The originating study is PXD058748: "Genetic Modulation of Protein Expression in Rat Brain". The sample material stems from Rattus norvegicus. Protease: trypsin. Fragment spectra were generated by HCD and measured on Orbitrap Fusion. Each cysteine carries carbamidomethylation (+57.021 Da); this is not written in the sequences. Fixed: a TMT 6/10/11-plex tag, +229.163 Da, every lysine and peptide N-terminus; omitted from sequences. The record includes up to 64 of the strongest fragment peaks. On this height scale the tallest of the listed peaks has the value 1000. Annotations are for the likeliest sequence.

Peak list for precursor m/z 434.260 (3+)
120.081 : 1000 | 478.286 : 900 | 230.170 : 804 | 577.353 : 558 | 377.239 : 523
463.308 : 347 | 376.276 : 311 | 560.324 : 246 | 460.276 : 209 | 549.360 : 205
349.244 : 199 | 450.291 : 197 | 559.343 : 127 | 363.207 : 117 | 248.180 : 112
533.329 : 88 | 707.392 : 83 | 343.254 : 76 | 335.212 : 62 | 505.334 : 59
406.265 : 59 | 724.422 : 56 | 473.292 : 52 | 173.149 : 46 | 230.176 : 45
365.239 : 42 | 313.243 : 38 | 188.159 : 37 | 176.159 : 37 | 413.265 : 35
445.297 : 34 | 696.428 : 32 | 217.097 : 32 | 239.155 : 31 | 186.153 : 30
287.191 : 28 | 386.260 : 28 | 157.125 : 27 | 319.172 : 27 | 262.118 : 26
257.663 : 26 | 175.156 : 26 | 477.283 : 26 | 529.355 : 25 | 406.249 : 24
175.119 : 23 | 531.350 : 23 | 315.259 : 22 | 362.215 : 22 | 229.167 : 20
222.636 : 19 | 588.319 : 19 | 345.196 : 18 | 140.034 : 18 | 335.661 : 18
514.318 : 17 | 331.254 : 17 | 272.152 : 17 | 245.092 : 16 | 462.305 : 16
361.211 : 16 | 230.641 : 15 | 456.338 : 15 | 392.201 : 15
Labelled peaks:
376.276 y1
463.308 y2
377.239 b1
478.286 b2
577.353 b3
724.422 b4
445.297 y2-H2O
560.324 y3-NH3
707.392 y4-NH3
460.276 b2-H2O
559.343 b3-H2O
349.244 a1
450.291 a2
549.360 a3
696.428 a4
262.118 FN internal
120.081 Imm-F
230.170 intact tag
Putative peptide: FTVFNSK (prob. 0.98)
Modifications: only the fixed ones | Monoisotopic mass: 1299.7593 Da | Matched intensity: 79% | Backbone bonds with an ion: 6 of 6 | Source protein: Embigin (Emb, O88775) | Position in protein: 131-137 | Observed mass: 1299.758 Da | Stretches of unproven order: none